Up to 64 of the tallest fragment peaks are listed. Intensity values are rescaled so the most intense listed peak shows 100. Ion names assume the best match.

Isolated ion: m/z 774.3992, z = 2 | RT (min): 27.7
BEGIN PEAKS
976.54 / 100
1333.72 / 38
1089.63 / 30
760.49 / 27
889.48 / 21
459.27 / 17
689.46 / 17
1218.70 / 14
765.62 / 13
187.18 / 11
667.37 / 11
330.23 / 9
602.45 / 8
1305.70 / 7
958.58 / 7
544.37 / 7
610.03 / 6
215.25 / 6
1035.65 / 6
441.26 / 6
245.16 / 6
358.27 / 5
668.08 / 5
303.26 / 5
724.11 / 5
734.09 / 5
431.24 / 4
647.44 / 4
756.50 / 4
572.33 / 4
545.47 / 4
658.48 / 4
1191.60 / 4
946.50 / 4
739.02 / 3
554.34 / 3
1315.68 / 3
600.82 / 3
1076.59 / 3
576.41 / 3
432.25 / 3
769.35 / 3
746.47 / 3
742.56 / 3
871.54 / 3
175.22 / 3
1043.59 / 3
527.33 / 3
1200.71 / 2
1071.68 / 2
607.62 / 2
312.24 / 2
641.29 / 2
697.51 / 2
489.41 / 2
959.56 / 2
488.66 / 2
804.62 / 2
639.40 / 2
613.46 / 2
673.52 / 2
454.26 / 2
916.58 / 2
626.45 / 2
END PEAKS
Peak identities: -
Sequence: not identified

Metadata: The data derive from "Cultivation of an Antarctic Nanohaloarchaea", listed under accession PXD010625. The sample: run type: fraction series; organism: Candidatus Nanohaloarchaeum antarcticus with Halorubrum lacusprofundi (enrichment co-culture); material: cells (whole cell protein extract); extract: SDS-PAGE gel slice, in-gel trypsin digest; fraction: gel slice 52-95 kDa. The enzyme used for digestion was trypsin. The measurements were made on Orbitrap Fusion Lumos. Expect fragment mass errors of up to 0.5 m/z.